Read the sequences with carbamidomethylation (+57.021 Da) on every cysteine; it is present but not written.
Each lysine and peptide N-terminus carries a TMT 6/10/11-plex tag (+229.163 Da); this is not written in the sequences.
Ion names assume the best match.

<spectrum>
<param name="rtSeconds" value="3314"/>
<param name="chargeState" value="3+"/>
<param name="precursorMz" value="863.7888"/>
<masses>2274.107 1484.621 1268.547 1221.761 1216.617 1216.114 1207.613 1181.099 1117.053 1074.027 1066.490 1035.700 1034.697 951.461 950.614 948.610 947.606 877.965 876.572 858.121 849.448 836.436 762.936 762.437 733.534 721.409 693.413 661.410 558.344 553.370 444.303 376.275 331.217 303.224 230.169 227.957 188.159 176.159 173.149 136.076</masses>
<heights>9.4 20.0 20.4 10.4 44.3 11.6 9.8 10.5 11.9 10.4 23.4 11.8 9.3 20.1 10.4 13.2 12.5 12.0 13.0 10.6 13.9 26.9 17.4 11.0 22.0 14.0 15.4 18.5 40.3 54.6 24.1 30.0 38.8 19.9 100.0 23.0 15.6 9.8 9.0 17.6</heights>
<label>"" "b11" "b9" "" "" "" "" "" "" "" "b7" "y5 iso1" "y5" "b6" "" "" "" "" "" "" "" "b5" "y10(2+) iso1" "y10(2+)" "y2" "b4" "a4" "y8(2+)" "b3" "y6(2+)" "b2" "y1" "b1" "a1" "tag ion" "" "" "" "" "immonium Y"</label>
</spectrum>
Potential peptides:
1) TLNYDDDSDTDASTLKK 99%
Mods: only the fixed ones
Elemental formula: C102[13C]12H184N23[15N]3O41
Calculated monoisotopic mass: 2588.3426 Da
Precursor mass error: +0.8 ppm
Explained intensity: 68%
Backbone bonds with an ion: 12 of 16
Source protein: Protein mesh (mesh, Q0KHY3)
Observed mass: 2588.345 Da
Order not fixed by the main ion series: S8-D9, T10-D11, S13-L15

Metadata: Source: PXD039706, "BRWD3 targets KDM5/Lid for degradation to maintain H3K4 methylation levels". Material from Drosophila melanogaster was analysed. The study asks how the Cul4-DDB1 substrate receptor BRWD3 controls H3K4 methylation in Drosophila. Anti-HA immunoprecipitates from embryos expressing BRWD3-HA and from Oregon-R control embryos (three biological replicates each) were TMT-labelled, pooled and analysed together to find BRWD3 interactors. Conditions of this sample: material: embryos; time: 18-24 h after egg laying; extract: anti-HA immunoprecipitation; mixed conditions: BRWD3-HA IP and Oregon-R control IP, 3 replicates each. Digestion protease: trypsin. Note that the data were acquired on Orbitrap Fusion with HCD fragmentation.